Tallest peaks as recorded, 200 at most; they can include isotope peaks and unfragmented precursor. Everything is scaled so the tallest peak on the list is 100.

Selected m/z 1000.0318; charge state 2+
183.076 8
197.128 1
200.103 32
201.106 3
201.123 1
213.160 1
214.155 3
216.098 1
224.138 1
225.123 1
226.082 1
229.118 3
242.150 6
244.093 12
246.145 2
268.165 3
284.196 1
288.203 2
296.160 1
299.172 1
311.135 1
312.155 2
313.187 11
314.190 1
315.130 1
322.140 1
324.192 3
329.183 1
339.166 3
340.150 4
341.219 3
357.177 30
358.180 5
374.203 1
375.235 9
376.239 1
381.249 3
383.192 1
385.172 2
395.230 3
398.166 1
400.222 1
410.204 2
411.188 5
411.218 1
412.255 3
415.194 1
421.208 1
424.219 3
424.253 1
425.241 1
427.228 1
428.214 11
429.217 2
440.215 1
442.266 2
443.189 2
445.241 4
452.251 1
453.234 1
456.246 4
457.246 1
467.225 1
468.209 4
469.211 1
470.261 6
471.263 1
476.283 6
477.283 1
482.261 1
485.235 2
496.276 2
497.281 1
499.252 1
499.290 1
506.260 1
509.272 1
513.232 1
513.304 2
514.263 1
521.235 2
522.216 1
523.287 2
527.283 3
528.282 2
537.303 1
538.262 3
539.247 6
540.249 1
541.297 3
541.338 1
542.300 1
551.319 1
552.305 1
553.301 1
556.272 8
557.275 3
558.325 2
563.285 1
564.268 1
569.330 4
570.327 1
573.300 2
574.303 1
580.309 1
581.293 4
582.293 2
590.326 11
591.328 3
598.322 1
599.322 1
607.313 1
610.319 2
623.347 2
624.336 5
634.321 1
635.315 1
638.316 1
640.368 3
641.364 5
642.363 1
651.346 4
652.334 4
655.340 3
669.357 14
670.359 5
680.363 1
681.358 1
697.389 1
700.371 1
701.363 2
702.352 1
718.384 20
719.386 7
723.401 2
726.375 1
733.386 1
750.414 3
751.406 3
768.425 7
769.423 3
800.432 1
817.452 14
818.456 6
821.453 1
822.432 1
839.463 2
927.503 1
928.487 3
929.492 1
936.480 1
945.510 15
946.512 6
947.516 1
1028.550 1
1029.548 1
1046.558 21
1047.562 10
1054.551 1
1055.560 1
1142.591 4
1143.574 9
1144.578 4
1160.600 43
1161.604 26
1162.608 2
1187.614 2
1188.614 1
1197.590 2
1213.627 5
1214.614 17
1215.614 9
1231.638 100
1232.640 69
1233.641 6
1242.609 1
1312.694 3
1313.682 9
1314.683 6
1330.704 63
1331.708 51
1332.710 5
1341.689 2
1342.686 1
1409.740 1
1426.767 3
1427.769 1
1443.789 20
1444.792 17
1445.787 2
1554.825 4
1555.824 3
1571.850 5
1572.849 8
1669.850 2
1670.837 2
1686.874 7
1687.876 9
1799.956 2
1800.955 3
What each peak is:
288.20,y2 +IR
375.24,y3 +S
476.28,y4 +T
590.33,y5 +N
718.38,y6 +Q
817.45,y7 +V
945.51,y8 +Q
1046.56,y9 +T
1160.60,y10 +N
1231.64,y11 +A
1330.70,y12 +V
1443.79,y13 +L
1571.85,y14 +Q
1686.87,y15 +D
1799.96,y16 +L
200.10,b2 +AQ
313.19,b3 +L
428.21,b4 +D
556.27,b5 +Q
669.36,b6 +L
768.43,b7 +V
839.46,b8 +A
1054.55,b10 +NT
1409.74,b13 +QVQ
573.30,y5-NH3
700.37,y6-H2O
701.36,y6-NH3
800.43,y7-NH3
927.50,y8-H2O
928.49,y8-NH3
1028.55,y9-H2O
1142.59,y10-H2O
1143.57,y10-NH3
1213.63,y11-H2O
1214.61,y11-NH3
607.31,y11-H2O^2
1312.69,y12-H2O
1313.68,y12-NH3
1426.77,y13-NH3
1554.83,y14-NH3
1669.85,y15-NH3
183.08,b2-NH3
296.16,b3-NH3
410.20,b4-H2O
411.19,b4-NH3
538.26,b5-H2O
539.25,b5-NH3
651.35,b6-H2O
652.33,b6-NH3
750.41,b7-H2O
821.45,b8-H2O
822.43,b8-NH3
936.48,b9-NH3
641.36,a6
201.12,internal-SI
213.16,internal-LV
214.16,internal-QL-CO
216.10,internal-NT
229.12,internal-LD
242.15,internal-QL
244.09,internal-DQ
284.20,internal-LVA
329.18,internal-TQV
341.22,internal-QLV
357.18,internal-QLD
412.26,internal-QLVA
415.19,internal-ANTQ
456.25,internal-DQLV
470.26,internal-LDQL
485.24,internal-QLDQ
201.11,b2 13C
314.19,b3 13C
358.18,internal-QLD 13C
376.24,y3 13C
429.22,b4 13C
457.25,internal-DQLV 13C
471.26,internal-LDQL 13C
477.28,y4 13C
540.25,b5-NH3 13C
557.28,b5 13C
574.30,y5-NH3 13C
591.33,y5 13C
642.36,a6 13C
670.36,b6 13C
719.39,y6 13C
769.42,b7 13C
818.46,y7 13C
929.49,y8-NH3 13C
946.51,y8 13C
947.52,y8 13C2
1029.55,y9-H2O 13C
1047.56,y9 13C
1055.56,b10 13C
1144.58,y10-NH3 13C
1161.60,y10 13C
1162.61,y10 13C2
1215.61,y11-NH3 13C
1232.64,y11 13C
1233.64,y11 13C2
1314.68,y12-NH3 13C
1331.71,y12 13C
1332.71,y12 13C2
1427.77,y13-NH3 13C
1444.79,y13 13C
1445.79,y13 13C2
1555.82,y14-NH3 13C
1572.85,y14 13C
1687.88,y15 13C
1800.96,y16 13C
Top candidate: AQLDQLVANTQVQNTSIR
Confidence in the match: 99%
Chemical formula: C83H143N27O30; Monoisotopic mass: 1998.0494 Da; Error: -0.2 ppm; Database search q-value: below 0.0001; Taxon: Chaetomium thermophilum; Observed mass: 1998.049 Da

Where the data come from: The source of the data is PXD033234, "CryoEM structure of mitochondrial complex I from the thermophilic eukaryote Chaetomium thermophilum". Sampled organism(s): Thermochaetoides thermophila. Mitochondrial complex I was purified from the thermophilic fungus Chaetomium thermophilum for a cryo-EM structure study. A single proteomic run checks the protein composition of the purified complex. Recorded for this sample: material: purified mitochondrial complex I. The protease used was trypsin. MS2 spectra: HCD, acquired on Orbitrap Fusion Lumos.